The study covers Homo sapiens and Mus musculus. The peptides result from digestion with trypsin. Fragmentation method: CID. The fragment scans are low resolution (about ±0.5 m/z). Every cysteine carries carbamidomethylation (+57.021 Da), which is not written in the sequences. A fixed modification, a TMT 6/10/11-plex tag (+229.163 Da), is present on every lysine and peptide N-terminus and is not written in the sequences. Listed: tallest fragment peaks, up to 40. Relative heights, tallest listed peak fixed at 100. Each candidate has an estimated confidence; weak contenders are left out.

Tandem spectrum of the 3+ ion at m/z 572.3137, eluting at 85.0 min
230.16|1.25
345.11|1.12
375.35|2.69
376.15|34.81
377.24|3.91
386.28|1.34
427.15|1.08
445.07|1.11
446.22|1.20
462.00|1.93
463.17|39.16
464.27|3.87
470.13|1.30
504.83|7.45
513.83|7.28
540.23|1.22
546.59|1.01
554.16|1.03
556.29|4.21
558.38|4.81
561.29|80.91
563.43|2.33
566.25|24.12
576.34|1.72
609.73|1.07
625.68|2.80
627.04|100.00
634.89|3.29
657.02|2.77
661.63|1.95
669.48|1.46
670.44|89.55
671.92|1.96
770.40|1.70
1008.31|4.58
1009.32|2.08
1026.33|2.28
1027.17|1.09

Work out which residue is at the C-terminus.
That is lysine (K).

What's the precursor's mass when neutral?
Using (m/z − 1.00728) × 3, the mass is 1713.919 Da.

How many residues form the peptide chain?
11 residues long.

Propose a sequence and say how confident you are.
YSNSEESLLSK (secure, 99%)

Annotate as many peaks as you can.
376.15,y1
377.24,y1 isotope
463.17,y2
464.27,y2 isotope
504.83,b7-18^2+
513.83,b7^2+
558.38,y3-18
561.29,y8^2+
627.04,b9^2+
670.44,b10^2+
1008.31,b7-18
1026.33,b7
1027.17,b7 isotope